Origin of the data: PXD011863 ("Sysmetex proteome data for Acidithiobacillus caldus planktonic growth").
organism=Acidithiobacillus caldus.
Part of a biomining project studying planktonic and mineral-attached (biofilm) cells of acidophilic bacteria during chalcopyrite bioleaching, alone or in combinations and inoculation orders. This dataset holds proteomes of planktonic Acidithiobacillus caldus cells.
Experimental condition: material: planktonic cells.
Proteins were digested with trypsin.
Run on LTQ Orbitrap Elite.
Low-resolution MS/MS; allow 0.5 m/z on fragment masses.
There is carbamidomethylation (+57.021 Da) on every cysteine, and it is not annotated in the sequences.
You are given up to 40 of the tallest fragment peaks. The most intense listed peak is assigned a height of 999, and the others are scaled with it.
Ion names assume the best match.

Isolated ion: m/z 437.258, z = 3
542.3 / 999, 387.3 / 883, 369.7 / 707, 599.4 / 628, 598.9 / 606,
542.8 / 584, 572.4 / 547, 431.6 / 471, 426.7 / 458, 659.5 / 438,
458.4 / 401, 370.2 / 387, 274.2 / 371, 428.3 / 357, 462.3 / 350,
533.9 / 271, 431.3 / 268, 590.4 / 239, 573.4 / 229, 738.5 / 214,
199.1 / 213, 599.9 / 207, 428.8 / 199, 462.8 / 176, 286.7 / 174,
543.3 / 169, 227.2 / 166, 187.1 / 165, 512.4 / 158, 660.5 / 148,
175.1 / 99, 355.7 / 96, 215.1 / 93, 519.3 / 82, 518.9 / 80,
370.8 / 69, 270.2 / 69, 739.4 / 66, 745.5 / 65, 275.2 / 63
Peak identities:
y1 +R 175.1
y2 +V 274.2
y3 +L 387.3
y4 +A 458.4
y5 +N 572.4
y5++ 286.7
y9++ 542.3
y10++ +L 598.9
b2 +IL 227.2
b4 +RE 512.4
b6 +PE 738.5
b6++ 369.7
b7++ +N 426.7
b8++ +A 462.3
b9++ +L 518.9
a2 199.1
parent-H2O+++ 431.6
y5 iso1 573.4
b6 iso1 739.4
Leading candidate: ILREPENALVR, high
Chemical formula: C57H100N18O17
Theoretical neutral mass: 1308.7514 Da
Explained intensity: 60%
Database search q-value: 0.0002
Measured neutral mass: 1308.752 Da
Order taken from the database: R3-E4, P5-E6